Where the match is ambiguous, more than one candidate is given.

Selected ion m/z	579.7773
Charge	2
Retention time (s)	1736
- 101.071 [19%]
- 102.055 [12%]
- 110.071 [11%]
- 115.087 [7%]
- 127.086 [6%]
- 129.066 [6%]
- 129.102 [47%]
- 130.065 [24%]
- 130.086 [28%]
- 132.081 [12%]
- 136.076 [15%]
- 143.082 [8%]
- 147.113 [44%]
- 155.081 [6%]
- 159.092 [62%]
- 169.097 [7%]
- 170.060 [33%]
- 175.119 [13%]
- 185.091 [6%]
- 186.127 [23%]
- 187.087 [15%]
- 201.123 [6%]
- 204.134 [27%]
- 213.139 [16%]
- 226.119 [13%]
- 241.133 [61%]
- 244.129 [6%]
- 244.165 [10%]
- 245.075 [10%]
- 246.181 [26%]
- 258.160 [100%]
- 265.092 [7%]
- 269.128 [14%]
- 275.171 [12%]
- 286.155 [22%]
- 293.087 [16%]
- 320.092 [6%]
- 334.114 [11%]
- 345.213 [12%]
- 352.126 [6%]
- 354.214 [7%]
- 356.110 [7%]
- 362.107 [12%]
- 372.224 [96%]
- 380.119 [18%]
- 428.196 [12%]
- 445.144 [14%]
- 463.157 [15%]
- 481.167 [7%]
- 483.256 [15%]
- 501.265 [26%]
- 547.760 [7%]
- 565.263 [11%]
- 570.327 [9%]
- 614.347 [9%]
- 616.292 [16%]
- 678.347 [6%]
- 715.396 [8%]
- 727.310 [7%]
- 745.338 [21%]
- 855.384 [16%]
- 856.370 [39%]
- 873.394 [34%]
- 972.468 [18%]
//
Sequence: WVQEDEPAGK
Match confidence: 99%
Alternative assignments: none in contention
PTMs: none
Molecular formula: C51H75N13O18
Calculated monoisotopic mass: 1157.5353 Da
Precursor mass error: +4.1 ppm
Bond coverage: 9 of 9
Organism: Drosophila melanogaster
Labelled peaks:
- 258.160: a2
- 372.224: y4
- 159.092: Imm-W
- 129.102: y1-H2O
- 147.113: y1
- 856.370: y8-NH3
- 873.394: y8
- 130.086: y1-NH3
- 204.134: y2
- 501.265: y5
- 286.155: b2
- 745.338: y7
- 101.071: Imm-Q
- 972.468: y9
- 616.292: y6
- 855.384: y8-H2O
- 483.256: y5-H2O
- 226.119: int(PAG)
- 275.171: y3
- 102.055: Imm-E
- 428.196: y8-H2O(2+)
- 245.075: int(ED)
- 354.214: y4-H2O
- 169.097: int(PA)
- 129.066: int(AG)

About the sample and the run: organism=Drosophila melanogaster. The proteins were cleaved with trypsin. Peptides were fragmented with HCD and the spectra were recorded on Q Exactive.